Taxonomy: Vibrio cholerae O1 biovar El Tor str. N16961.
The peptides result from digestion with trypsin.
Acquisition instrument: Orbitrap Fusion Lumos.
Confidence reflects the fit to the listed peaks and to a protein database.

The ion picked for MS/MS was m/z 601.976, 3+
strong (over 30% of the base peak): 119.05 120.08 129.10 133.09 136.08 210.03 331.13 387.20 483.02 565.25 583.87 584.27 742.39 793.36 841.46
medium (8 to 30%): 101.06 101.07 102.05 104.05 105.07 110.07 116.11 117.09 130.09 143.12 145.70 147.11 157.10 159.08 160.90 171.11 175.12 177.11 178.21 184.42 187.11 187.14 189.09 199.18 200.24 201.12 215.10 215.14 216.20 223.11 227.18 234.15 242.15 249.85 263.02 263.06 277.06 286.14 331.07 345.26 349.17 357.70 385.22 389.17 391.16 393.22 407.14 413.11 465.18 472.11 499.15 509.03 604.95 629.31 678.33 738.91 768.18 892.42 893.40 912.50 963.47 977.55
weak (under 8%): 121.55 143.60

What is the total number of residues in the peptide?
Residue count: 16.

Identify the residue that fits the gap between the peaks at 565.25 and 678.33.
Taking the difference yields 113.08, in agreement with leucine or isoleucine (L/I), residue mass 113.08.

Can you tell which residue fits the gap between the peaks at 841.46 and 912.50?
It works out to 71.04, which fits alanine (A) (residue mass 71.04).

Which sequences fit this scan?
SYQHLLVAVDLSEDSK
Chance of being right: 99%

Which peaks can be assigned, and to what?
101.07  imm. Q
102.05  imm. E
110.07  imm. H
129.10  y1-H2O
130.09  y1-NH3
136.08  imm. Y
147.11  y1
223.11  a2
234.15  y2
286.14  AVD internal
349.17  y3
565.25  y5
629.31  b5
678.33  y6
742.39  b6
793.36  y7
841.46  b7
912.50  b8
963.47  y9

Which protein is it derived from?
Universal stress protein (VC_0076, Q9KVR3), residues 2 to 17.

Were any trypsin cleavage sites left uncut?
The peptide contains none.